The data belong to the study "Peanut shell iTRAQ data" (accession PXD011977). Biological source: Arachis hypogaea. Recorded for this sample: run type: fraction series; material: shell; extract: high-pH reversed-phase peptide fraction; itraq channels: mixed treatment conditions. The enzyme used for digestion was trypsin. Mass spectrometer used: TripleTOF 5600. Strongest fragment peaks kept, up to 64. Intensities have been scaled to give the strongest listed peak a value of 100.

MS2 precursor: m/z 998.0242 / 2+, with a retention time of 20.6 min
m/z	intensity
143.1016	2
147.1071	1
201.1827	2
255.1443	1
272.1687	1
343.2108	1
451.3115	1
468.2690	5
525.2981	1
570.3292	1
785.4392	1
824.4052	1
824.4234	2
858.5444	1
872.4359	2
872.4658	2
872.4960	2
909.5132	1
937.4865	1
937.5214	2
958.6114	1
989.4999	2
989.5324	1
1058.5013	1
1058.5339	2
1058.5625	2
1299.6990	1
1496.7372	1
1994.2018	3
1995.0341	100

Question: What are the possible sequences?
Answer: (+304.21)-YGGNQLWSGSAAGVAPR (99%)

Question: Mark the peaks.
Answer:
255.1443: y2-17
272.1687: y2
343.2108: y3
468.2690: b1
525.2981: b2
570.3292: y6
785.4392: y9
824.4234: b5
872.4658: y10
909.5132: a6
937.5214: b6
989.4999: precursor-17^2
1058.5339: y11
1299.6990: y13
1496.7372: b12
1995.0341: precursor

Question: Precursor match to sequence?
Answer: The error is +3.1 ppm relative to the theoretical m/z of 998.0211.